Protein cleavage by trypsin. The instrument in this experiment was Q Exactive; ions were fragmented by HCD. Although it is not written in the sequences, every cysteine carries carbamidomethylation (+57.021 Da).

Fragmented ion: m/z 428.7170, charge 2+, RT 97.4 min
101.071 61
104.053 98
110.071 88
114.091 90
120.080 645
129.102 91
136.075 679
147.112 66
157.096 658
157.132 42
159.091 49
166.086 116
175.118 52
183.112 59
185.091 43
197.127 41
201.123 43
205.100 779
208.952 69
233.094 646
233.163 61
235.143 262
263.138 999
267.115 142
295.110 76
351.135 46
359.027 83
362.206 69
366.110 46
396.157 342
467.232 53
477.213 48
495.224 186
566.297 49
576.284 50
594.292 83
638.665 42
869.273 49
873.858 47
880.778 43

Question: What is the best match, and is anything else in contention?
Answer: TMYVVPF
ID confidence: 95%

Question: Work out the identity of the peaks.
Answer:
263.14  y2
205.10  a2
136.08  Y immonium
233.09  b2
120.08  F immonium
396.16  b3
495.22  b4
267.12  int(MY-28)
166.09  y1
104.05  M immonium
594.29  b5
295.11  int(MY)
362.21  y3
467.23  a4
576.28  b5-18
566.30  a5
477.21  b4-18
197.13  int(VP)

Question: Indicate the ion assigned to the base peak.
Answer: That's y2 at m/z 263.138, in other words the last 2 residues (PF), charge 1+.

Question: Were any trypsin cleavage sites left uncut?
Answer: It has none.

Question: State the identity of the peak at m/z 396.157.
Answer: m/z 396.157: b3, the first 3 residues (TMY), charge 1+.